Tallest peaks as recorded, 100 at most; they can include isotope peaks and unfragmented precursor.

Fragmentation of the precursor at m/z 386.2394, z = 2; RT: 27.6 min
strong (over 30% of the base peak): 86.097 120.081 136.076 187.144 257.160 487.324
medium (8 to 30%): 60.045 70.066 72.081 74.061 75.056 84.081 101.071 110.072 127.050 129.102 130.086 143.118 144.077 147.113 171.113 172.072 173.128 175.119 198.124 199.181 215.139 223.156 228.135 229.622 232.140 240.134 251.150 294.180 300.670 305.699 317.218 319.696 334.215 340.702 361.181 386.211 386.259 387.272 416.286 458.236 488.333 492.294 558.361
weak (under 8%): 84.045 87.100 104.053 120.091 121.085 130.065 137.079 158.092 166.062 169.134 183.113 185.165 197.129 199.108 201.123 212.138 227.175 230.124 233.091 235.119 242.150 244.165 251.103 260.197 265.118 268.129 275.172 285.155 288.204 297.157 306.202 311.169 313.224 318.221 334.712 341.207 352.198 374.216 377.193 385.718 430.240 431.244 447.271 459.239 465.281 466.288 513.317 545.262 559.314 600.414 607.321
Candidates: {"[Carbamidomethyl]-NLAVGLK": 0.85}
Modified residues: carbamidomethylation on the N-terminus
Formula: C34H62N10O10
Theoretical neutral mass: 770.4650 Da
Cleavages seen: 6 of 6
From protein: Uncharacterized protein (PSYICH_LOCUS665, A0A9P0CKB1)
Protein positions: 428-434
Taxon: Psylliodes chrysocephalus
Ion assignments: y1 +K (147.113) | y2 +L (260.197) | y3 +G (317.218) | y4 +V (416.286) | y5 +A (487.324) | y5++ (244.165) | b1 +[Carbamidomethyl]-N (172.072) | b2 +L (285.155) | y1-H2O (129.102) | y1-NH3 (130.086) | b2-NH3 (268.129) | a1 (144.077) | a2 (257.160) | internal-AVG (228.135) | imm(V) (72.081) | imm(K-NH3) (84.081) | imm(L/I) (86.097) | imm(L/I) 13C (87.100) | y3 13C (318.221)

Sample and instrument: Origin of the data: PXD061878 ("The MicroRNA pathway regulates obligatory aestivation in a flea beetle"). The specimen is from Psylliodes chrysocephalus. The sample: material: whole body, adult females (pool of 4). The protease here was trypsin. Acquisition details: instrument Q Exactive, fragmentation HCD.